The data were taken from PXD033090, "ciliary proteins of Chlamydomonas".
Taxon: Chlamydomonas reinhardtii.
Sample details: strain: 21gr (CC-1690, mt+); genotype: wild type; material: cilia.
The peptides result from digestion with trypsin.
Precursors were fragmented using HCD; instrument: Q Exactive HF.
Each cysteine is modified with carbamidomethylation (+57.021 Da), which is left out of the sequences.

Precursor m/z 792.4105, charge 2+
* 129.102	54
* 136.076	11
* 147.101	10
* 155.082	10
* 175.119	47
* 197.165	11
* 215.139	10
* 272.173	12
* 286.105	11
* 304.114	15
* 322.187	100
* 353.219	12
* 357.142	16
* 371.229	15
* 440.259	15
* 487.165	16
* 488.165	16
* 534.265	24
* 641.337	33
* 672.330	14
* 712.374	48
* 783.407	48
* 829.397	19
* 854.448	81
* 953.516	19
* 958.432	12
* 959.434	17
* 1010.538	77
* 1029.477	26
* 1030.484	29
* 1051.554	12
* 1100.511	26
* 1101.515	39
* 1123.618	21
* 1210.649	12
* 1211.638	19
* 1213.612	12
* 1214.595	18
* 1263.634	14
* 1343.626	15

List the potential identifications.
KLEIAAESAHPDFR
Confidence in the match: very strong
Other contenders: nothing close

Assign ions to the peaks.
y1 175.12; y2 322.19; b3-18 353.22; b3 371.23; y4 534.27; precursor-18^2 783.41; y7 829.40; y8 958.43; y9 1029.48; y9 isotope 1030.48; y10 1100.51; y11 1213.61
Apparently also in the isolation window: SDTASLGVAAAGGSPAPR (2+), giving y2 272.17; b3 304.11; y4 440.26; y7 641.34; y8 712.37; y10 854.45; y11 953.52; y12 1010.54; y13 1123.62; y14 1210.65